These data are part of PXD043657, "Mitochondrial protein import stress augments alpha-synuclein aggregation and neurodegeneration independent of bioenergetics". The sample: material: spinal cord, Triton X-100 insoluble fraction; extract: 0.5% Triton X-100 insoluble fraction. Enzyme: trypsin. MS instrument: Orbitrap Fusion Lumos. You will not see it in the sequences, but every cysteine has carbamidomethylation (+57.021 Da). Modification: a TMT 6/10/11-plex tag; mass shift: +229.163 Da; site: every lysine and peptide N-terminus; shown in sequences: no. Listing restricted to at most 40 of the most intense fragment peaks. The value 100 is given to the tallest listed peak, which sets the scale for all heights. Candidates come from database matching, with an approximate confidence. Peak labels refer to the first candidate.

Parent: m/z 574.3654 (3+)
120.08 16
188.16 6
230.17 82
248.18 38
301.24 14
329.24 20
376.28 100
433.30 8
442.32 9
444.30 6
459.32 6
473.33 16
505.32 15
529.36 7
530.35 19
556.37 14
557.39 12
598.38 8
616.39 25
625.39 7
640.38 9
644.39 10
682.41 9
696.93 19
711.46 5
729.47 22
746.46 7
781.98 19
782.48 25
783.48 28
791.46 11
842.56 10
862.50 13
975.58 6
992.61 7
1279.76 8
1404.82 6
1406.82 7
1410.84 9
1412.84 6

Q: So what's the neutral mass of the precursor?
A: 1720.074 Da, where the mass equals 3 times (m/z − 1.00728).

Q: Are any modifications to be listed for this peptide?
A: No, nothing to report.

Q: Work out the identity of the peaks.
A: y1+ = 376.28; y2+ = 505.32; y6+ = 992.61; y9+ = 1279.76; y9++ = 640.38; y10++ = 696.93; b1+ = 329.24; b2+ = 442.32; b3+ = 529.36; b4+ = 616.39; b5+ = 729.47; b6+ = 842.56; y3-NH3+ = 644.39; y4-NH3+ = 791.46; y5-NH3+ = 862.50; y6-NH3+ = 975.58; b4-H2O+ = 598.38; b5-H2O+ = 711.46; a1+ = 301.24; Imm-F = 120.08; tag ion = 230.17

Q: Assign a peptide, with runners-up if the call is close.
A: {"VISSILAFREK": "99%"}

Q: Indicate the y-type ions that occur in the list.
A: y1, y2, y6, y9 and y10.